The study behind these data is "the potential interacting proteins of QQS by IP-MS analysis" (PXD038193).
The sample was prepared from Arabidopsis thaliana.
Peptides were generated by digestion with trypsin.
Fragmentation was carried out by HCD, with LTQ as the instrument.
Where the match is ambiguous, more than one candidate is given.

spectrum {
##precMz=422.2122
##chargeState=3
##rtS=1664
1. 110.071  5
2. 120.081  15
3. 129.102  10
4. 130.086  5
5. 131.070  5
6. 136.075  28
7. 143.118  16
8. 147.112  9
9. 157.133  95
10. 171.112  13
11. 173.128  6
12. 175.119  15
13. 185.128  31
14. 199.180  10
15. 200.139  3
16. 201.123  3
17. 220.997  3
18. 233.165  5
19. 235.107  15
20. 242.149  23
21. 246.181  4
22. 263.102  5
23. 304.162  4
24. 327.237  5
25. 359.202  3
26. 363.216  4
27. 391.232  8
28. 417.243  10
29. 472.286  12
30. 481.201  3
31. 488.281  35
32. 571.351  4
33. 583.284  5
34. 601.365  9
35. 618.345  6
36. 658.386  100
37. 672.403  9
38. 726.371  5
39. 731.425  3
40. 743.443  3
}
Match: YDFIVEHDVK, 90%
Modified residues: none; Molecular formula: C59H85N13O18; Precursor error: +1.0 ppm; Backbone bonds with an ion: 3 of 9; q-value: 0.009; Measured neutral mass: 1263.615 Da
Fragment ions: 110.071: H immonium, 120.081: F immonium, 129.102: y1-H2O, 130.086: y1-NH3, 136.075: Y immonium, 147.112: y1, 246.181: y2, 726.371: y6